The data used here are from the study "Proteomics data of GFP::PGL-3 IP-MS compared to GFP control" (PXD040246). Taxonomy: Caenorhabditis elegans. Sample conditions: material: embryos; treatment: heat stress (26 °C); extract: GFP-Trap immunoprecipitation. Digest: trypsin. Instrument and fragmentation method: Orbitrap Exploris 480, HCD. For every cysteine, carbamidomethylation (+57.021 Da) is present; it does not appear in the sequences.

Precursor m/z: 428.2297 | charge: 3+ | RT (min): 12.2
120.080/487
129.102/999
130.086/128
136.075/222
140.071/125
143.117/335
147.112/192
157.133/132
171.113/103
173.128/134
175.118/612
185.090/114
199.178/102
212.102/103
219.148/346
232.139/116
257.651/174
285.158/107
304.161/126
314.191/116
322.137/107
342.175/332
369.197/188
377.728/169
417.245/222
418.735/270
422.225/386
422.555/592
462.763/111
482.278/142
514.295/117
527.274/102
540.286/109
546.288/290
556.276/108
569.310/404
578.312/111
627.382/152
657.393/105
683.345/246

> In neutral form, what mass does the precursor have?
1281.667 Da, from (m/z − 1.00728) × 3.

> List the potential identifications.
QTELKHELER
ID confidence: confident

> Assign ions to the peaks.
y1: 175.12
b2-H2O: 212.10
y2: 304.16
y5 2+: 342.18
b6 2+: 369.20
y3: 417.25
precursor-H2O 3+: 422.23
precursor-NH3 3+: 422.56
y7 2+: 462.76
y4: 546.29
y5: 683.35

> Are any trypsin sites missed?
1 left uncut: after K5.